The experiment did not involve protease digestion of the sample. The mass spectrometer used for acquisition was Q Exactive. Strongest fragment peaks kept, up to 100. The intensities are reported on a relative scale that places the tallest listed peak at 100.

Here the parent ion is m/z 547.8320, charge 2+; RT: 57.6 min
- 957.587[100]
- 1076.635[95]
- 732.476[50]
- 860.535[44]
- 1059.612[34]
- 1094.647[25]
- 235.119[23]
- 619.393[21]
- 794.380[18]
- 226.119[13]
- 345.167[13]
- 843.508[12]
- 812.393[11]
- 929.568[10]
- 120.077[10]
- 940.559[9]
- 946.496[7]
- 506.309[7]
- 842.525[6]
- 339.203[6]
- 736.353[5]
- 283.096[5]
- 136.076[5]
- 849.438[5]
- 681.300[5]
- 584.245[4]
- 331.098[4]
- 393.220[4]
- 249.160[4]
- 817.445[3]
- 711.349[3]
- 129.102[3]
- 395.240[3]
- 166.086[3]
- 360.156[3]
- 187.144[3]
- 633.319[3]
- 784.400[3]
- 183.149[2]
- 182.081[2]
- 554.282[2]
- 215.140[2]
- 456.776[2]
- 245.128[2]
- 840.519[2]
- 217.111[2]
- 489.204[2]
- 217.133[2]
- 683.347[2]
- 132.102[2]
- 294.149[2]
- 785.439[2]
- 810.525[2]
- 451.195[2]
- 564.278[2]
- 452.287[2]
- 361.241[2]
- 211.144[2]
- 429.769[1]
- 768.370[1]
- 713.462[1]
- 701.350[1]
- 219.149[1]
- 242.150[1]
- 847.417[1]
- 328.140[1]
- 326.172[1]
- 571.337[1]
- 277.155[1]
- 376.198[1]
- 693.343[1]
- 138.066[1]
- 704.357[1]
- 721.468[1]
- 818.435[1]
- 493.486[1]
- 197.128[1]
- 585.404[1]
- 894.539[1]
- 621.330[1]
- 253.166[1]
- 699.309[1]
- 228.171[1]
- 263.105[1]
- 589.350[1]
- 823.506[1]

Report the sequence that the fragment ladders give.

Precursor neutral mass is 1093.649 Da (m/z 547.8320, charge state 2+).

y series, C-terminal residue first, counted from water plus a proton (19.018):
y1 166.086: +147.068 = F
y ion 506.309: +340.223 = a gap (residues unknown)
y ion 619.393: +113.084 = L/I
y ion 732.476: +113.083 = L/I
y ion 860.535: +128.059 = Q
y ion 957.587: +97.052 = P
MH+ - last y ion: 137.07 = H

The b ions, taken from the N-terminus, build up from a proton (1.007):
b2 235.119: +234.112 = a gap (could be A + Y, or F + S, or H + P, in either order)
b ion 589.350: +354.231 = a gap (residues unknown)
b ion 929.568: +340.218 = a gap (residues unknown)
Subtract the last b ion from the whole peptide (MH+, less water): 147.08 = F

Result: HPQLL(340.218 Da)F, incomplete where a mass is shown. Any L could be I.

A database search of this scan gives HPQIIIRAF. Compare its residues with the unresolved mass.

IRA accounts for the 340.218 gap (calc. 340.222).
The peptide's calculated mass is 1093.640 Da.

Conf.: confident, 99%
Fragment matches: 166.086 [y1], 506.309 [y4], 619.393 [y5], 732.476 [y6], 860.535 [y7], 957.587 [y8], 235.119 [b2], 589.350 [b5], 429.769 [b7^2], 929.568 [b8], 376.198 [y3-NH3], 843.508 [y7-NH3], 940.559 [y8-NH3], 217.111 [b2-H2O], 345.167 [b3-H2O], 571.337 [b5-H2O], 840.519 [b7-H2O], 456.776 [b8-NH3^2], 1094.647 [precursor], 226.119 [internal-PQ], 242.150 [internal-QI], 339.203 [internal-PQI], 452.287 [internal-PQII], 721.468 [internal-PQIIIR]
Probably mixed in: FPLDLDVKM[Oxidation] (2+, m/z 547.29): 245.128 [b2], 294.149 [y2], 393.220 [y3], 621.330 [y5], 701.350 [b6], 736.353 [y6], 849.438 [y7], 946.496 [y8]